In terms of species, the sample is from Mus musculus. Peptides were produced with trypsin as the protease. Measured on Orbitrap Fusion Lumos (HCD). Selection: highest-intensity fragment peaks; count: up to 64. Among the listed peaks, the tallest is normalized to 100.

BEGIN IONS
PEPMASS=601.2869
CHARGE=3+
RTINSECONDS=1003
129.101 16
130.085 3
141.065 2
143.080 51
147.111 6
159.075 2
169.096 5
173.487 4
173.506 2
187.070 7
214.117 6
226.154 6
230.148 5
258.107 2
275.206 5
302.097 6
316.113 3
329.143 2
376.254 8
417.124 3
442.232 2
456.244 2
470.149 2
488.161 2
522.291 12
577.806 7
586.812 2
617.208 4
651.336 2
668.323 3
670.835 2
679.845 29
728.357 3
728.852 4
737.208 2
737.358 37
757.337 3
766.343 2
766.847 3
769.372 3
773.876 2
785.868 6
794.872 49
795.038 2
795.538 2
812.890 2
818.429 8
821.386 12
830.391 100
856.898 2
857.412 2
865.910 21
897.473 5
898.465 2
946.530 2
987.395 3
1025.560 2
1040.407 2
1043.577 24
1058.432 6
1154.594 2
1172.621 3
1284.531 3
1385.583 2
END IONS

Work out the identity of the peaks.
147.111 is y1 +K | 275.206 is y2 +K | 376.254 is y3 +T | 818.429 is y7 | 946.530 is y8 +K | 1043.577 is y9 +P | 522.291 is y9²⁺ | 1172.621 is y10 +E | 586.812 is y10²⁺ | 651.336 is y11²⁺ +E | 679.845 is y12²⁺ +G | 737.358 is y13²⁺ +D | 794.872 is y14²⁺ +D | 830.391 is y15²⁺ +A | 865.910 is y16²⁺ +A | 143.080 is b2 +AA | 214.117 is b3 +A | 329.143 is b4 +D | 129.101 is y1-H2O | 130.085 is y1-NH3 | 1025.560 is y9-H2O | 1154.594 is y10-H2O | 577.806 is y10-H2O²⁺ | 670.835 is y12-H2O²⁺ | 728.357 is y13-H2O²⁺ | 728.852 is y13-NH3²⁺ | 785.868 is y14-H2O²⁺ | 821.386 is y15-H2O²⁺ | 856.898 is y16-H2O²⁺ | 187.070 is internal AD | 226.154 is internal PK | 230.148 is internal TK | 258.107 is internal AAD | 302.097 is internal ADD | 316.113 is internal GEE | 417.124 is internal DDGE | 442.232 is internal EPKS | 456.244 is internal PETK | 668.323 is internal PKSEPE

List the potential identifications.
AAADDGEEPKSEPETKK (confidence 99%)

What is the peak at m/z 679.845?
The peak at m/z 679.845 is y12²⁺: the last 12 residues (GEEPKSEPETKK), charge 2+.

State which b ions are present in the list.
b2, b3 and b4.

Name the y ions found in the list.
y1, y2, y3, y7, y8, y9, y10, y11, y12, y13, y14, y15 and y16.